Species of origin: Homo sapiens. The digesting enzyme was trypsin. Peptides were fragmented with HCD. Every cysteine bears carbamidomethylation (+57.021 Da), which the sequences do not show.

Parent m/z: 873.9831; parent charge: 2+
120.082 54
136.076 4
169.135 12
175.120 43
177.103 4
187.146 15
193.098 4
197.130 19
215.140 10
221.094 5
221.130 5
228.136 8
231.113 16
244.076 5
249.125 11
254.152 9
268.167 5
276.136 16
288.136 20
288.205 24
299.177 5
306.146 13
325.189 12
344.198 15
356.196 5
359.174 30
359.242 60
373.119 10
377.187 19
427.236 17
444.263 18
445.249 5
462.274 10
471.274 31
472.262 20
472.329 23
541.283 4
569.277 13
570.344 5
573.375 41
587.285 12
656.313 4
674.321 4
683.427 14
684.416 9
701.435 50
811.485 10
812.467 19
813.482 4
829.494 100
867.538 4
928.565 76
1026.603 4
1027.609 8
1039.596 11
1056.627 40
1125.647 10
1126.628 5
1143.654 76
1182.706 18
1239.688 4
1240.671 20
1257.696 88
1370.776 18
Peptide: AGFTLNSQVQQTIALR - 0.99
PTMs: none | Precursor error: +5.3 ppm | Bonds covered: 13 of 15 | Protein's organism: Homo sapiens | Observed mass: 1745.952 Da | Order not shown by the fragments: A1-F3
Assignments: 120.082 = imm F, 175.120 = y_1, 187.146 = internal TL-CO, 197.130 = internal TL-H2O, 215.140 = internal TL, 221.130 = internal FT-CO, 228.136 = internal LN, 231.113 = internal FT-H2O, 249.125 = internal FT, 276.136 = b_3, 288.136 = internal GFT-H2O, 288.205 = y_2, 306.146 = internal GFT, 356.196 = internal QVQ, 359.174 = b_4-H2O, 359.242 = y_3, 377.187 = b_4, 472.262 = b_5-H2O, 472.329 = y_4, 573.375 = y_5, 587.285 = b_6-NH3, 674.321 = b_7-NH3, 683.427 = y_6-H2O, 701.435 = y_6, 811.485 = y_7-H2O, 812.467 = y_7-NH3, 829.494 = y_7, 928.565 = y_8, 1039.596 = y_9-NH3, 1056.627 = y_9, 1125.647 = y_10-H2O, 1126.628 = y_10-NH3, 1143.654 = y_10, 1239.688 = y_11-H2O, 1240.671 = y_11-NH3, 1257.696 = y_11, 1370.776 = y_12